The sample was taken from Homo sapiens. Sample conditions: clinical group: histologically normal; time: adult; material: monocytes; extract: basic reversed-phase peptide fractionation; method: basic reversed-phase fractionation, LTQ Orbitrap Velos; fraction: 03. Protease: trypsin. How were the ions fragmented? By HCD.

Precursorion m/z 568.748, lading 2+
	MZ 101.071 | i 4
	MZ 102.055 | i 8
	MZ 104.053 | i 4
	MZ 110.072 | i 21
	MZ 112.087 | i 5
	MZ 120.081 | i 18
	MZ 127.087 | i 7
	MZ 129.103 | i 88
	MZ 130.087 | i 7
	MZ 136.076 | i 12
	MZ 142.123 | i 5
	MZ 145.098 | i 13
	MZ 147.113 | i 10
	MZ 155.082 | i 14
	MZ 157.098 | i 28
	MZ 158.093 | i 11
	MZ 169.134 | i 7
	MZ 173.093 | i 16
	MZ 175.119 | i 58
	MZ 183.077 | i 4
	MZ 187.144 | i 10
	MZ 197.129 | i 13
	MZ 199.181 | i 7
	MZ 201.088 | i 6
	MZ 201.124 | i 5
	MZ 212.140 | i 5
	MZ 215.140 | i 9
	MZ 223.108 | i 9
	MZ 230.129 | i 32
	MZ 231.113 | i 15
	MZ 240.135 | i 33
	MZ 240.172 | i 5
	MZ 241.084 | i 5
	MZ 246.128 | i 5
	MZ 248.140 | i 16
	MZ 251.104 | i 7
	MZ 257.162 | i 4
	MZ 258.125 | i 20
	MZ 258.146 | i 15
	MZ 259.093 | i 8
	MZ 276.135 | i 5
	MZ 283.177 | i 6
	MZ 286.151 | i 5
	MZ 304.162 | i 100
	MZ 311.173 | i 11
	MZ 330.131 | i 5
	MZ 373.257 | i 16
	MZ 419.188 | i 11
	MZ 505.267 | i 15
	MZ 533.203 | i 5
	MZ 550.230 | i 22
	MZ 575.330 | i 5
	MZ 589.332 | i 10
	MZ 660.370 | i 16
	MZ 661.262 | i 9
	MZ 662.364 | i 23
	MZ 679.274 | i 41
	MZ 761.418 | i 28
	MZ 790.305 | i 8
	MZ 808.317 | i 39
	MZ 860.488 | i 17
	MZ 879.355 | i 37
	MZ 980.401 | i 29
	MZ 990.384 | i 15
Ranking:
1. [+43.0058]-LTAEEMDER | 0.99
Modified residues: carbamylation on the N-terminus
Elemental formula: C44H73N13O20S
Explained intensity: 61%
Bond coverage: 8 of 8
From protein: Ras GTPase-activating-like protein IQGAP1 (IQGAP1, P46940)
Position in protein: 26-34
Residues the ladder does not order: none
Fragment annotation: 175.119 (y1), 304.162 (y2), 419.188 (y3), 550.230 (y4), 679.274 (y5), 808.317 (y6), 879.355 (y7), 980.401 (y8), 157.098 (b1), 258.146 (b2), 158.093 (y1-NH3), 286.151 (y2-H2O), 533.203 (y4-NH3), 661.262 (y5-H2O), 790.305 (y6-H2O), 240.135 (b2-H2O), 311.173 (b3-H2O), 129.103 (a1), 145.098 (int(TA-CO)), 155.082 (int(TA-H2O)), 173.093 (int(TA)), 183.077 (int(AE-H2O)), 201.088 (int(AE)), 241.084 (int(EE-H2O)), 259.093 (int(EE)), 330.131 (int(AEE)), 102.055 (imm E), 104.053 (imm M), 112.087 (imm R-NH3)